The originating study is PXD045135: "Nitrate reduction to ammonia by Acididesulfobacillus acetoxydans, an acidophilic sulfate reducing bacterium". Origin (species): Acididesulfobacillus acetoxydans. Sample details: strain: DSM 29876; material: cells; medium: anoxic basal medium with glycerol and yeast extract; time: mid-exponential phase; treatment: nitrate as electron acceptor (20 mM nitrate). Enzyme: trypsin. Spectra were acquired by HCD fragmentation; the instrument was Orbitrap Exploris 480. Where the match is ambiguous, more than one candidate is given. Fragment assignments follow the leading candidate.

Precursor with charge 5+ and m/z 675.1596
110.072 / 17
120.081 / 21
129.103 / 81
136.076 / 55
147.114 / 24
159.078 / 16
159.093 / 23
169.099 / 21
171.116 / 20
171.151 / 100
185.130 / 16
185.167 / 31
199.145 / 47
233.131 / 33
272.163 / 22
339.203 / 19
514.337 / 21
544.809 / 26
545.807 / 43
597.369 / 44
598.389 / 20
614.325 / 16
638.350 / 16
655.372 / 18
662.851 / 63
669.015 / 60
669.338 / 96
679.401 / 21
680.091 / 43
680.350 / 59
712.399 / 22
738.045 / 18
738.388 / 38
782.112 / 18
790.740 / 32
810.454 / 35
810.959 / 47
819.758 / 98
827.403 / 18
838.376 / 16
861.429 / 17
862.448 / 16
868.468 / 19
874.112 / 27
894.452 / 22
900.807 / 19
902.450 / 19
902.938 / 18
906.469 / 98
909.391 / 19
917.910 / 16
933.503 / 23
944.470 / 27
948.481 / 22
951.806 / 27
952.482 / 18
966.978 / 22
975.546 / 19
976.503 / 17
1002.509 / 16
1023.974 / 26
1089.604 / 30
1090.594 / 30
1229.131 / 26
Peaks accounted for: y1 147.114, y12++ 712.399, y14++ 810.454, y17++ 975.546, y19+++ 738.045, y21+++ 790.740, y22++ 1229.131, y22+++ 819.758, y23+++ 874.112, y24+++ 906.469, y25+++ 944.470, b2 199.145, b7 655.372, b10 1002.509, y1-H2O 129.103, b4-H2O 339.203, b7-NH3 638.350, a2 171.151, int SAL 272.163, imm F 120.081, imm Y 136.076, imm W 159.093, y14++ M+1 810.959
Best match: VVSALANPYSSADFSKDPVGTGPFKFVEWKK (90%)
Modified residues: none | Calculated monoisotopic mass: 3370.7238 Da | Precursor error: +11.2 ppm | Taxon: Acididesulfobacillus acetoxydans | Precursor neutral mass: 3370.762 Da